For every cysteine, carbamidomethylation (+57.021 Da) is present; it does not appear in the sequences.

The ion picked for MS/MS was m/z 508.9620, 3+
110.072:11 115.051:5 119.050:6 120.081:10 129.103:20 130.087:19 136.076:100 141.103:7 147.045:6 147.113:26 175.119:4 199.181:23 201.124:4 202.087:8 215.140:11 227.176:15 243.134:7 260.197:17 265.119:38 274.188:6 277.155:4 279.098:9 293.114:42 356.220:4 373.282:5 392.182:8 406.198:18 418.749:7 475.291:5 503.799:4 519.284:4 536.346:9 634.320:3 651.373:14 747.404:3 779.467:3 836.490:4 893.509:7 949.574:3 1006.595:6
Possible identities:
1. YELLLK(gg)DYLLK - confident
Mods: a diglycine remnant of ubiquitin on K6
Molecular formula: C73H117N15O20
Share of listed intensity explained: 82%
Cleavages seen: 9 of 10
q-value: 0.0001
Species: Homo sapiens
Fragment ions:
* 129.103 = y1-H2O
* 130.087 = y1-NH3
* 136.076 = immonium Y
* 147.113 = y1
* 199.181 = internal LL-CO
* 215.140 = internal EL-CO
* 227.176 = internal LL
* 243.134 = internal EL
* 260.197 = y2
* 265.119 = a2
* 277.155 = internal YL
* 279.098 = internal DY
* 293.114 = b2
* 356.220 = internal ELL
* 373.282 = y3
* 392.182 = internal DYL
* 406.198 = b3
* 503.799 = y7²⁺
* 519.284 = b4
* 536.346 = y4
* 634.320 = internal LK(gg)DY
* 651.373 = y5
* 893.509 = y6
* 1006.595 = y7

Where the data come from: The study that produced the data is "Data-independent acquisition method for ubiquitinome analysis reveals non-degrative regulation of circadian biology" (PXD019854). Source organism: Homo sapiens. Sample details: strain: U2OS; material: cells; treatment: MG132 (proteasome inhibitor); dose: 10 µM; time: 4 h; medium: DMEM with 10% fetal bovine serum; extract: diGly (K-ε-GG) antibody enrichment; fraction: pool P1. Enzymatic digestion was performed using trypsin. Fragmentation by HCD; spectra measured on Q Exactive.